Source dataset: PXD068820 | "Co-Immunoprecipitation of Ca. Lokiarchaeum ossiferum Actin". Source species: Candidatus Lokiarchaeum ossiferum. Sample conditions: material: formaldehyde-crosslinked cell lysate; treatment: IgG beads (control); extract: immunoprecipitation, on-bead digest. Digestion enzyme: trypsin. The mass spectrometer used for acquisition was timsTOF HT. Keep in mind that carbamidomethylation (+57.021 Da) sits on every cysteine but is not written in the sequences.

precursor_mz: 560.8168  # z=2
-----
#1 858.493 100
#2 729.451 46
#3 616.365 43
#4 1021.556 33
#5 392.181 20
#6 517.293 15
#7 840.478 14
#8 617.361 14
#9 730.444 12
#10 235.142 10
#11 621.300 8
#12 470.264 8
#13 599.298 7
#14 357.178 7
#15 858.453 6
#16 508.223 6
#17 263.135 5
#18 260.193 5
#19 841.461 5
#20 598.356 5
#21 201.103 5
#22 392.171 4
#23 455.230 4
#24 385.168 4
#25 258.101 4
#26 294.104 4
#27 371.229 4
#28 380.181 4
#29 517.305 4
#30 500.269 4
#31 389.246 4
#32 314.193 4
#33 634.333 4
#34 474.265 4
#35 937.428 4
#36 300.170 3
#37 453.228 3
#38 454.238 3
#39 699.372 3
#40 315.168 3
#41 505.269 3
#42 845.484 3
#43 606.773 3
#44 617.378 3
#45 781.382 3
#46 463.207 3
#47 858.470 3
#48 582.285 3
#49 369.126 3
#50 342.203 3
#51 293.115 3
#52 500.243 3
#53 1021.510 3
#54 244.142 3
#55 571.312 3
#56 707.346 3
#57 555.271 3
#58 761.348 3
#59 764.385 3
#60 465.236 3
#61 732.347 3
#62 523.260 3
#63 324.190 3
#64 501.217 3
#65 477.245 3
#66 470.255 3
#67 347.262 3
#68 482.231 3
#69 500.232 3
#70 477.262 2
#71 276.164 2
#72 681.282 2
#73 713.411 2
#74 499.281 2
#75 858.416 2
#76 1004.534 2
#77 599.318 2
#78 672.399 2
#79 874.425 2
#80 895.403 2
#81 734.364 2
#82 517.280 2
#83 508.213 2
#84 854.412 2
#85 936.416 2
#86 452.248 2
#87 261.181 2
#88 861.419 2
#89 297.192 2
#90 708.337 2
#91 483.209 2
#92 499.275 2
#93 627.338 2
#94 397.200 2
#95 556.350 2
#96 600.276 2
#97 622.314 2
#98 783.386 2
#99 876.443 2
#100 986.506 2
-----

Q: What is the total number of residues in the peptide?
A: Residues: 9.

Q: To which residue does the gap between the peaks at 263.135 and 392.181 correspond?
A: The separation is 129.046, consistent with glutamate (E) at residue mass 129.043.

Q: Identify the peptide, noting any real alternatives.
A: VYEIVQELK, probability 0.99

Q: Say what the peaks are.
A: y2 at 260.193, y3 at 389.246, y4 at 517.293, y5 at 616.365, y6 at 729.451, y7 at 858.493, y8 at 1021.556, b2 at 263.135, b3 at 392.181, b4 at 505.269, b7 at 861.419, y3-H2O at 371.229, y4-H2O at 499.281, y4-NH3 at 500.269, y5-H2O at 598.356, y5-NH3^2 at 300.170, y7-H2O at 840.478, y7-NH3 at 841.461, y8-NH3 at 1004.534, a2 at 235.142, YE internal at 293.115, EIV-H2O internal at 324.190, EIV internal at 342.203, VQE internal at 357.178